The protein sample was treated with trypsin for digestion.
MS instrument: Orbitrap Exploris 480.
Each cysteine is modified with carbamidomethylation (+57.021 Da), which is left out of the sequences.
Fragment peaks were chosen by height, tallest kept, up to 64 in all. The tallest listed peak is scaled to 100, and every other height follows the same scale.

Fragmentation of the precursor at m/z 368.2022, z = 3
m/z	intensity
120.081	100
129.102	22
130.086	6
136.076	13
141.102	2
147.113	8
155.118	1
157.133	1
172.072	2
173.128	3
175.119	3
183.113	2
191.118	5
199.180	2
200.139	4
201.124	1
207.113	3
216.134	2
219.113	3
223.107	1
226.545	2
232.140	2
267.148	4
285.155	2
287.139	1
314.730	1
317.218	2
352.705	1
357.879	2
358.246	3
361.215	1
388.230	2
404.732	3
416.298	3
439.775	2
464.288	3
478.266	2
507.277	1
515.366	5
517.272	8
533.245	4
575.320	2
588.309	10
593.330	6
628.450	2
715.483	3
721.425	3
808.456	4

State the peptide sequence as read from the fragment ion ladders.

Charge 3+ and m/z 368.2022 put the neutral mass of the precursor at 1101.585 Da.

The y-ion series, read from the C-terminus, with a start of 19.018 (water plus a proton):
y1 147.113: +128.095 = K
y3 317.218: +170.105 = perhaps A + V, or G + L/I (order unknown)
y4 464.288: +147.070 = F
y5 593.330: +129.042 = E
y6 721.425: +128.095 = K
y7 808.456: +87.031 = S
Intact peptide (MH+) less the final y ion: 294.14 = perhaps F + F

What the steps support is <294.14>SKEF<170.105>K; they leave the rest open.

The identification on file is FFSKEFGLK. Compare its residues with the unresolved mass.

294.14: FF, 294.137 by calculation
170.105: GL, 170.106 by calculation
Whole peptide: calculated 1101.586 Da, measured 1101.585.

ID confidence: very strong, 99%
Peak annotations: {"120.081": "imm F", "129.102": "y1-H2O", "130.086": "y1-NH3", "147.113": "y1", "216.134": "int(SK)", "267.148": "a2", "317.218": "y3", "352.705": "y6-NH3 2+", "361.215": "y6 2+", "404.732": "y7 2+", "464.288": "y4", "478.266": "y8 2+", "575.320": "y5-H2O", "593.330": "y5", "721.425": "y6", "808.456": "y7"}